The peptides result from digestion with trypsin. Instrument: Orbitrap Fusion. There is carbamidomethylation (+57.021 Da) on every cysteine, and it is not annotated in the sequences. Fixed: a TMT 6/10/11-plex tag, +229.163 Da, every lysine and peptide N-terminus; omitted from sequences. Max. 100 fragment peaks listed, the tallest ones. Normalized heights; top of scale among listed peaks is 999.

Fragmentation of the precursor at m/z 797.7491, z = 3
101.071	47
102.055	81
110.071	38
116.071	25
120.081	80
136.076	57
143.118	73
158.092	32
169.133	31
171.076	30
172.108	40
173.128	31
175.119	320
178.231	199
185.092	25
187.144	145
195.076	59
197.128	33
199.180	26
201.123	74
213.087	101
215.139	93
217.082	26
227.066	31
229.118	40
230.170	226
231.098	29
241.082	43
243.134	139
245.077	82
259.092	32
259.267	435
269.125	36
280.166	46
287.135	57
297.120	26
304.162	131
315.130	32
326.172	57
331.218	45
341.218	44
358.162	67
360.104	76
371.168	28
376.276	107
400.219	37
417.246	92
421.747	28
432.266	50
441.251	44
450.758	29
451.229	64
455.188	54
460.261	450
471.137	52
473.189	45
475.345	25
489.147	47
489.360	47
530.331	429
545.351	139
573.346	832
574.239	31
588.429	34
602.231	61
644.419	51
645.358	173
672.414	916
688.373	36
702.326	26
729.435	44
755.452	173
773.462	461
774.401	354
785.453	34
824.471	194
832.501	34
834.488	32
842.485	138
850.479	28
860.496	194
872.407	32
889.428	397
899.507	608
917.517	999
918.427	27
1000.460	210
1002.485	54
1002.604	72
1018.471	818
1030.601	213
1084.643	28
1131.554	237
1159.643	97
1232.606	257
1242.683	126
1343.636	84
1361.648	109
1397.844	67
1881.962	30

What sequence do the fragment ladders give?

Precursor record: m/z 797.7491 | charge 3+ | neutral mass 2390.225 Da.

y ions, from the C-terminus, starting at water plus a proton (19.018):
y1 175.119: +156.101 = R
y2 304.162: +129.043 = E
y3 417.246: +113.084 = L/I
y4 530.331: +113.085 = L/I
y5 645.358: +115.027 = D
y6 774.401: +129.043 = E
y7 889.428: +115.027 = D
y8 1018.471: +129.043 = E
y9 1131.554: +113.083 = L/I
y10 1232.606: +101.052 = T
y11 1361.648: +129.042 = E
How far from the last y ion to MH+? 1029.58 = an unassigned stretch

b series read N-terminus first; origin at a proton (1.007):
b1 331.218: +330.211 = T with the terminal +229.16
b2 460.261: +129.043 = E
b3 573.346: +113.085 = L/I
b4 672.414: +99.068 = V
b5 773.462: +101.048 = T
b6 860.496: +87.034 = S
b7 917.517: +57.021 = G
b8 1030.601: +113.084 = L/I
b9 1159.643: +129.042 = E

The match is TEIVTSGLETIEDEDLIER (calculated mass 2390.227 Da). The masses do not tell L from I, so that choice is not read from the ladders.

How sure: 99%
Ion assignments: 917.517 = b7, 672.414 = b4, 573.346 = b3, 1018.471 = y8, 899.507 = b7-H2O, 773.462 = b5, 460.261 = b2, 530.331 = y4, 889.428 = y7, 774.401 = y6, 175.119 = y1, 1232.606 = y10, 1131.554 = y9, 230.170 = intact tag, 1030.601 = b8, 1000.460 = y8-H2O, 860.496 = b6, 755.452 = b5-H2O, 645.358 = y5, 187.144 = int. TI-CO, 243.134 = int. EI, 545.351 = a3, 842.485 = b6-H2O, 304.162 = y2, 1242.683 = b10-H2O, 1361.648 = y11, 213.087 = int. ET-H2O, 1159.643 = b9, 215.139 = int. TI, 417.246 = y3, 1343.636 = y11-H2O, 245.077 = int. ED, 102.055 = imm. E, 360.104 = int. DED, 201.123 = int. VT, 1002.604 = a8, 358.162 = int. IED, 287.135 = y2-NH3, 644.419 = a4, 432.266 = a2, 489.147 = int. EDED, 331.218 = b1, 473.189 = int. DEDL, 229.118 = int. DL, 400.219 = y3-NH3, 832.501 = a6, 197.128 = int. TI-H2O, 158.092 = y1-NH3, 872.407 = y7-NH3, 173.128 = int. VT-CO, 227.066 = int. ED-H2O, 231.098 = int. ET, 217.082 = int. ED-CO